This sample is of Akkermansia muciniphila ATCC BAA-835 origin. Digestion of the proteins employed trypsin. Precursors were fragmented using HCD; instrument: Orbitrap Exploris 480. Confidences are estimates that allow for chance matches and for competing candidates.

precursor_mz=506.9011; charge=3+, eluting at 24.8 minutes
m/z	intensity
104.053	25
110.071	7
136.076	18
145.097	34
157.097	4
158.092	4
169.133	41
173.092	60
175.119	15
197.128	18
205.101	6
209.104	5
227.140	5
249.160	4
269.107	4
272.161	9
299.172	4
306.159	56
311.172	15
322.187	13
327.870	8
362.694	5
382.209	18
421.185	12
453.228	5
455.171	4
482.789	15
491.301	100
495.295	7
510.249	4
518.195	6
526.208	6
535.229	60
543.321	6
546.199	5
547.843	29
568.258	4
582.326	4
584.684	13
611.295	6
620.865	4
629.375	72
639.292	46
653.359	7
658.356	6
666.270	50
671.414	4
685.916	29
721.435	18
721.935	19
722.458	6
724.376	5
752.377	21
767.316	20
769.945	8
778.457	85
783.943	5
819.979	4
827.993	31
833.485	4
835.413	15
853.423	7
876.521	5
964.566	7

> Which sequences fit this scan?
IAHMGELTMNDMR
Assignment confidence: 99%
Runners-up: nothing close

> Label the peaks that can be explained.
104.053: imm. M
110.071: imm. H
158.092: y1-NH3
175.119: y1
306.159: y2
322.187: b3
421.185: y3
453.228: b4
455.171: int HMGE
510.249: b5
535.229: y4
611.295: a6
639.292: b6
666.270: y5
724.376: a7
752.377: b7
767.316: y6
835.413: b8-H2O
853.423: b8
Likely co-fragmented peptide: TAVPVNALYLPGRKPAVTR (4+, m/z 506.55): b2 173.092, b3 272.161, y5 543.321, b6 582.326, b7 653.359